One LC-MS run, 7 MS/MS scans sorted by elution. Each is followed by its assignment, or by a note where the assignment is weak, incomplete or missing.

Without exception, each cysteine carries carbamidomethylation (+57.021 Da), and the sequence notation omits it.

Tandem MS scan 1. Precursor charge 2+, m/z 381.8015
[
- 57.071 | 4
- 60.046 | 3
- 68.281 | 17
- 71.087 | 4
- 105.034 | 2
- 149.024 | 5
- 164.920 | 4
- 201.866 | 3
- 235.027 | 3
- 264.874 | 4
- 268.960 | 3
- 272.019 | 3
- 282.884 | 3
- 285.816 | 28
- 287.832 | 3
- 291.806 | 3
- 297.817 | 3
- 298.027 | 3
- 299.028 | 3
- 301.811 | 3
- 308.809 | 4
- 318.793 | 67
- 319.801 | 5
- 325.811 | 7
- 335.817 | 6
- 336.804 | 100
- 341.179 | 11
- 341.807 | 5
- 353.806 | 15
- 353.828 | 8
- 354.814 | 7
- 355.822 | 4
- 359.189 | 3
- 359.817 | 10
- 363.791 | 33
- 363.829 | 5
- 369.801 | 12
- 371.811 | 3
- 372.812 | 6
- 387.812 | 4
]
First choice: no reliable match

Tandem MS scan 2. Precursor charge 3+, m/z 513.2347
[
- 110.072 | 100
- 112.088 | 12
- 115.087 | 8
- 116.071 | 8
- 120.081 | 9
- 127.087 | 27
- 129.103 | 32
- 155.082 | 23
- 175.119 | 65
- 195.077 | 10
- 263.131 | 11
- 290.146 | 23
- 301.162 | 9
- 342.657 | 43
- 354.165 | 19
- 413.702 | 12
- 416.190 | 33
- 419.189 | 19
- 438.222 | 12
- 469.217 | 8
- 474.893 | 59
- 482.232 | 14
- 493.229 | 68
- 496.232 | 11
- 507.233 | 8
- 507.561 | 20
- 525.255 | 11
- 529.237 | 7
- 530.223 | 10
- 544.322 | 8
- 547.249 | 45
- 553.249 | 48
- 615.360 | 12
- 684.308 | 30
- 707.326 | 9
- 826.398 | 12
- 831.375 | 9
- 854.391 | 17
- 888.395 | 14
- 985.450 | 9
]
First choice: DGSRHPGFHQEDR
Confidence: high, 99%
Modified residues: none; Elemental formula: C63H92N24O22; Bond coverage: 10 of 12; Taxon: Homo sapiens
Annotated peaks:
H immonium	110.072
R-NH3 immonium	112.088
F immonium	120.081
internal-PG-CO	127.087
internal-PG	155.082
y1	175.119
y2	290.146
internal-GSR	301.162
y5++	342.657
b7++	354.165
b4	416.190
y3	419.189
internal-GSRH	438.222
y12+++	474.893
y8++	493.229
b9++	496.232
prec-H2O+++	507.233
prec-NH3+++	507.561
a5	525.255
y4-H2O	529.237
y4-NH3	530.223
y4	547.249
b5	553.249
y5	684.308
b7	707.326
a8	826.398
y6	831.375
b8	854.391
y7	888.395
y8	985.450

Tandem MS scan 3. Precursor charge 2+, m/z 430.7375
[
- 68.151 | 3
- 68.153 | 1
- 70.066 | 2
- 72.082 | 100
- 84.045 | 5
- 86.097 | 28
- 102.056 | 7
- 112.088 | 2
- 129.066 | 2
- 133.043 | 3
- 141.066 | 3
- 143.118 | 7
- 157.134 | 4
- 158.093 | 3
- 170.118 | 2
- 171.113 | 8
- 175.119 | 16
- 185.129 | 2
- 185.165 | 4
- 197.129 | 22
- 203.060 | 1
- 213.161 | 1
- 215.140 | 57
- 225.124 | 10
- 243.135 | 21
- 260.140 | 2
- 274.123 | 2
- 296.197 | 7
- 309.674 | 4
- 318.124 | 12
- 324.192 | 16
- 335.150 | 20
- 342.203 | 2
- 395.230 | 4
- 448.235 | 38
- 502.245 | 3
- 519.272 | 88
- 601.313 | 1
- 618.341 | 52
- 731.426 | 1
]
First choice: ELVALCR
Confidence: high, 99%
Modified residues: only the fixed ones; Elemental formula: C36H65N11O11S; Bond coverage: 6 of 6; Taxon: Homo sapiens
Annotated peaks:
V immonium	72.082
E-H2O immonium	84.045
L/I immonium	86.097
a1	102.056
R-NH3 immonium	112.088
C(cam) immonium	133.043
internal-VA-CO	143.118
internal-AL-CO	157.134
y1-NH3	158.093
internal-VA	171.113
y1	175.119
internal-AL	185.129
internal-LV-CO	185.165
internal-LV	213.161
a2	215.140
b2-H2O	225.124
b2	243.135
y4++	260.140
internal-LC	274.123
y5++	309.674
y2-NH3	318.124
b3-H2O	324.192
y2	335.150
b3	342.203
b4-H2O	395.230
y3	448.235
y4-NH3	502.245
y4	519.272
y5-NH3	601.313
y5	618.341
y6	731.426

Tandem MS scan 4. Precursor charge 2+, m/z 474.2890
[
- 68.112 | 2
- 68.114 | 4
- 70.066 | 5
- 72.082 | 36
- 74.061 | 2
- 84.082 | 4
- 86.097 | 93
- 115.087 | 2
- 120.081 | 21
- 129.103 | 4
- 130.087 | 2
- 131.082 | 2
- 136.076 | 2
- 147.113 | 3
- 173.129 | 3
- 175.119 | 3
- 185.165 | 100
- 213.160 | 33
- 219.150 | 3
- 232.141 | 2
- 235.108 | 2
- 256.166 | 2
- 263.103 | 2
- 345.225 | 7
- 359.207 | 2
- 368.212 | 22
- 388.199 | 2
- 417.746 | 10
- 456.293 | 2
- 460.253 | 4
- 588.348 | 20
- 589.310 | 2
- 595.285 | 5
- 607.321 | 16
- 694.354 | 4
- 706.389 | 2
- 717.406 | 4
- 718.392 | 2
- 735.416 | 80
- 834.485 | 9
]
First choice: LVFDGLRK
Confidence: fairly high, 95%
Modified residues: none; Elemental formula: C44H74N12O11; Bond coverage: 4 of 7; Taxon: Homo sapiens
Annotated peaks:
V immonium	72.082
K-NH3 immonium	84.082
L/I immonium	86.097
F immonium	120.081
y1-H2O	129.103
y1-NH3	130.087
y1	147.113
a2	185.165
b2	213.160
internal-FD-CO	235.108
internal-FD	263.103
y6-H2O++	359.207
y6++	368.212
y7++	417.746
y4-NH3	456.293
y5	588.348
y6-H2O	717.406
y6-NH3	718.392
y6	735.416
y7	834.485

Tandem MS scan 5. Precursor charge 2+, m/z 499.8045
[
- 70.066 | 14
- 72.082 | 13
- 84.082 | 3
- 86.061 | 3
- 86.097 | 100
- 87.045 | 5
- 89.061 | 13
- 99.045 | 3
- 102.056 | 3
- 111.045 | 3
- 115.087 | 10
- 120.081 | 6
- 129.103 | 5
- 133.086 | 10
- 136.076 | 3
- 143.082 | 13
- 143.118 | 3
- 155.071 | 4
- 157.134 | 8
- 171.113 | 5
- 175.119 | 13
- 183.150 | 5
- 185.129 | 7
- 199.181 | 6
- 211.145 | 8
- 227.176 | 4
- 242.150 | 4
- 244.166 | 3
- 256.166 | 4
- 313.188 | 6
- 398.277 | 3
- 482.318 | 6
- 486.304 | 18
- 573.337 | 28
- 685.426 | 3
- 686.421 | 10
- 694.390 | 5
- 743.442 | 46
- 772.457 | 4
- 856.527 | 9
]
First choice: AALGLSPITR
Confidence: high, 99%
Modified residues: none; Elemental formula: C44H79N13O13; Bond coverage: 6 of 9; Taxon: Homo sapiens
Annotated peaks:
P immonium	70.066
L/I immonium	86.097
a2	115.087
b2	143.082
internal-LG-CO	143.118
internal-AL-CO	157.134
internal-LG	171.113
y1	175.119
internal-PI-CO	183.150
internal-AL	185.129
internal-PI	211.145
internal-ALG	242.150
b3	256.166
b4	313.188
y4	486.304
y5	573.337
y6	686.421
y7	743.442
y8	856.527

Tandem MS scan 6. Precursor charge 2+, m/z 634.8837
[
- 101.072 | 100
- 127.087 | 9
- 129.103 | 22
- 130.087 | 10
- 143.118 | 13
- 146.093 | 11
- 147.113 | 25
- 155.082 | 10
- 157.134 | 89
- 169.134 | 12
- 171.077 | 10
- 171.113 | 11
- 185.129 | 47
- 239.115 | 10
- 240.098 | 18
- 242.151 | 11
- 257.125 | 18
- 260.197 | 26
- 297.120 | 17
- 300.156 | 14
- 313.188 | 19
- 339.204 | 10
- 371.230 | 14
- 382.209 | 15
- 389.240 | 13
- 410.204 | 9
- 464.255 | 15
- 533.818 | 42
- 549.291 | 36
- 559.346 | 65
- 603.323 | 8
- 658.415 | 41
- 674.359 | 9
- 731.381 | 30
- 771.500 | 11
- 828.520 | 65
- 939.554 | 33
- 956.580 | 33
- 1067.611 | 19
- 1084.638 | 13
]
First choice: ALQQGLVGLELK
Confidence: high, 99%
Modified residues: none; Elemental formula: C57H101N15O17; Bond coverage: 9 of 11; Taxon: Homo sapiens
Annotated peaks:
Q immonium	101.072
y1-H2O	129.103
y1-NH3	130.087
internal-GL-CO	143.118
y1	147.113
a2	157.134
internal-GL	171.113
b2	185.129
internal-LQ	242.151
internal-QQ	257.125
y2	260.197
internal-GLE	300.156
b3	313.188
y3-H2O	371.230
y3	389.240
y10-H2O++	533.818
y5	559.346
y6	658.415
y7	771.500
y8	828.520
y9-NH3	939.554
y9	956.580
y10-NH3	1067.611
y10	1084.638

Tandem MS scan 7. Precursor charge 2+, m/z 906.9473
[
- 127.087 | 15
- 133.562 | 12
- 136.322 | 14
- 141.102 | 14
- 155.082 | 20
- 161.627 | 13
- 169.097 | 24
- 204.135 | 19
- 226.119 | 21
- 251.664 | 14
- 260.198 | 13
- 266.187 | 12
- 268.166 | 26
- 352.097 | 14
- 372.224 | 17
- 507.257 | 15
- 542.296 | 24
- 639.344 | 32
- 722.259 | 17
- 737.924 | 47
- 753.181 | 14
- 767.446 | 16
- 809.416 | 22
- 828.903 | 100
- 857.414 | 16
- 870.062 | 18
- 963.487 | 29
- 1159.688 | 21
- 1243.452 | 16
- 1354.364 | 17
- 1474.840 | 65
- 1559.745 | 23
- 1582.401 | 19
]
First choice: no confident match

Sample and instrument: Organism(s): Homo sapiens. Recorded for this sample: material: skin; fraction: upper gel band. The protein sample was treated with trypsin for digestion. Fragment spectra were generated by HCD and measured on Orbitrap Eclipse.